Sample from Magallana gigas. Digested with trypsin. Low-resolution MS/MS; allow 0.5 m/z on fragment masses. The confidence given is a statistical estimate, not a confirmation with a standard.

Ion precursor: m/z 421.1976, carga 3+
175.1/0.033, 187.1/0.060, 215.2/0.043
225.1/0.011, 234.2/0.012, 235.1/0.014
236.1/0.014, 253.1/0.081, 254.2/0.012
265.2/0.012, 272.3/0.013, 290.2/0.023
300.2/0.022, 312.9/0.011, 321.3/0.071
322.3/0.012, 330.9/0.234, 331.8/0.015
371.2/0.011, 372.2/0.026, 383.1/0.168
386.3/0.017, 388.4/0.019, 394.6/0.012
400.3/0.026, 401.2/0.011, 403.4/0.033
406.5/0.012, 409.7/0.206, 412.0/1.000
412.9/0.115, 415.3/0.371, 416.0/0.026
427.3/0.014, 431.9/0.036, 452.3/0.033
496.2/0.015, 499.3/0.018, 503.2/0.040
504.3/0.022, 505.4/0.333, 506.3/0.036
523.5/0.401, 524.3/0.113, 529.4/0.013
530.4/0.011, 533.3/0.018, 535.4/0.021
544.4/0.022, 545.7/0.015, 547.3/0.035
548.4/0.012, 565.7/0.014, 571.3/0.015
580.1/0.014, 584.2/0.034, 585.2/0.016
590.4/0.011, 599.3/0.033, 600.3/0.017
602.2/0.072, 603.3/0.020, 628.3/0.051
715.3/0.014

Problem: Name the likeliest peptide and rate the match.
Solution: DHFSDIEKDR
Probability: 99%

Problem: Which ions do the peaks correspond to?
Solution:
175.1	y1
253.1	b2
290.2	y2
330.9	y5++
372.2	a3
383.1	y9+++
415.3	p-H2O+++
431.9	y7++
505.4	y8++
544.4	b9++
547.3	y4
548.4	y4 isotope
584.2	b5-H2O
585.2	b5-H2O isotope
602.2	b5
603.3	b5 isotope